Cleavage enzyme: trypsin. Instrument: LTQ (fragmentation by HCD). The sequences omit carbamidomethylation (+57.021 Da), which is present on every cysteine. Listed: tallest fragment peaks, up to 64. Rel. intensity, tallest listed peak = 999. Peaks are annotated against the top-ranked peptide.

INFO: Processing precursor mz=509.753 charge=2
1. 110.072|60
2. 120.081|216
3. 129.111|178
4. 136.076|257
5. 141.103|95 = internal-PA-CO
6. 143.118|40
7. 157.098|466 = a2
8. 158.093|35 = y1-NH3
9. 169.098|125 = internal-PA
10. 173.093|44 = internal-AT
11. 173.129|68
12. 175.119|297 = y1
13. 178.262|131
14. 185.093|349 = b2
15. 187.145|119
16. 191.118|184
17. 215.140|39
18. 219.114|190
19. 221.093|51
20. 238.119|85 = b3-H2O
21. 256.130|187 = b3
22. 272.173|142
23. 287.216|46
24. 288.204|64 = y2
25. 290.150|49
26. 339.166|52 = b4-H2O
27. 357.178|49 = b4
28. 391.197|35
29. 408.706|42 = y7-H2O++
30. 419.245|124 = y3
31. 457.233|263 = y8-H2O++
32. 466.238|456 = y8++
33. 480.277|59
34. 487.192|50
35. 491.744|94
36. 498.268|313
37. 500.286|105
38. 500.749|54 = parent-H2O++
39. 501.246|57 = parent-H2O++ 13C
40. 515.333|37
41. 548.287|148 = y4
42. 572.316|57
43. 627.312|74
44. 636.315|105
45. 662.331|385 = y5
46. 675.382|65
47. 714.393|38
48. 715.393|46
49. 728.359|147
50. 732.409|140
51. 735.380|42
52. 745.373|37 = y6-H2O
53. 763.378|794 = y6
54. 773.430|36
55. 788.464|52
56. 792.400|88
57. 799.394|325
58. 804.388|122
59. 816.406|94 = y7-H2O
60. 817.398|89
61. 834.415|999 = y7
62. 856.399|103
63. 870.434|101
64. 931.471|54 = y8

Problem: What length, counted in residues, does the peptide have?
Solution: 9 amino acid residues.

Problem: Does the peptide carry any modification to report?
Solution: No, none.

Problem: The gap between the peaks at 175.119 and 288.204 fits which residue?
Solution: Gap: 113.085 | Match: leucine or isoleucine (L/I) | Residue mass: 113.084

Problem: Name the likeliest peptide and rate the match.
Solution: SPATNEMLR (prob. 0.99)
Probably mixed in: FAATEPEPR (2+), giving 219.114 (b2), 272.173 (y2), 290.150 (b3), 391.197 (b4), 498.268 (y4), 627.312 (y5), 728.359 (y6), 799.394 (y7), 870.434 (y8)